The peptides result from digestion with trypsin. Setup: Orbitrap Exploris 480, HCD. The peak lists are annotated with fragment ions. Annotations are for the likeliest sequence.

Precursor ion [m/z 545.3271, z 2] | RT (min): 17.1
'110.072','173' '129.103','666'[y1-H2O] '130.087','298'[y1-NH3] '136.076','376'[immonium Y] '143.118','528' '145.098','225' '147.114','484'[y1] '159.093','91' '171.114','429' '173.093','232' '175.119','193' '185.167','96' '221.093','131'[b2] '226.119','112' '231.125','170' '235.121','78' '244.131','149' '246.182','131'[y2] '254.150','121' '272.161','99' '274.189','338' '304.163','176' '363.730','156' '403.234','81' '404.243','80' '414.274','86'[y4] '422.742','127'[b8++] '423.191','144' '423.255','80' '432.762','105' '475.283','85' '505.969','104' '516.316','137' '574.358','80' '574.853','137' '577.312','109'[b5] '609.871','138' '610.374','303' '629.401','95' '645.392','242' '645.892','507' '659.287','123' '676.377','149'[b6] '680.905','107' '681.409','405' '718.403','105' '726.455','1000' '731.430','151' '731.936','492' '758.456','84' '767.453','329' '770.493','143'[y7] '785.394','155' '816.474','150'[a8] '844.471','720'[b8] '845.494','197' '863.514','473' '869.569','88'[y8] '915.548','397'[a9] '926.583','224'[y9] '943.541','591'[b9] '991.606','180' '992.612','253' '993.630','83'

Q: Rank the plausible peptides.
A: YGVTRVPAVK
Confidence in the match: near certain, 99%

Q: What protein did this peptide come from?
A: Aldehyde ferredoxin oxidoreductase (GFC01_00320, A0A6N7IN37, Desulfofundulus thermobenzoicus), residues 403 to 412 (other genes whose proteins hold it: 1).

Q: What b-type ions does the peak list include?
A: b2, b5, b6, b8 and b9.

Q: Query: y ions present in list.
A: y1, y2, y4, y7, y8 and y9.

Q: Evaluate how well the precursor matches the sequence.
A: Calculation gives m/z 545.3244, hence an error of +5.0 ppm.